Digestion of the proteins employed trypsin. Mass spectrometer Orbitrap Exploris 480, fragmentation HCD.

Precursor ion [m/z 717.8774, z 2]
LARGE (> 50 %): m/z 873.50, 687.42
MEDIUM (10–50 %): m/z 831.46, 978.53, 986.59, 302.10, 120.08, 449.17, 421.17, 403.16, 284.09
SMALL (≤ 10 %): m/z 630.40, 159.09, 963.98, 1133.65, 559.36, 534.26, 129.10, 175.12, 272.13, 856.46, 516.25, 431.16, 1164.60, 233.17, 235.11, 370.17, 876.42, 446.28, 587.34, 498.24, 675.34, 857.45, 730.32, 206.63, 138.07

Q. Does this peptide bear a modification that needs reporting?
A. No, none.

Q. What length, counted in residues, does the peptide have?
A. 13 residues long.

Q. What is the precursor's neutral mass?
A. M = (m/z − 1.00728) × 2 = 1433.740 Da.

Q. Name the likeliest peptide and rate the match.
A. {"EGDFIWGALSALR": "confident"}

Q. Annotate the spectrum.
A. imm F = 120.08 | imm W = 159.09 | y1 = 175.12 | b3-H2O = 284.09 | b3 = 302.10 | a4 = 421.17 | b4-H2O = 431.16 | y4 = 446.28 | b4 = 449.17 | y5 = 559.36 | y6 = 630.40 | y7 = 687.42 | b6-H2O = 730.32 | y8 = 873.50 | y9 = 986.59 | y10 = 1133.65

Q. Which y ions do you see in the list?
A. y1, y4, y5, y6, y7, y8, y9 and y10.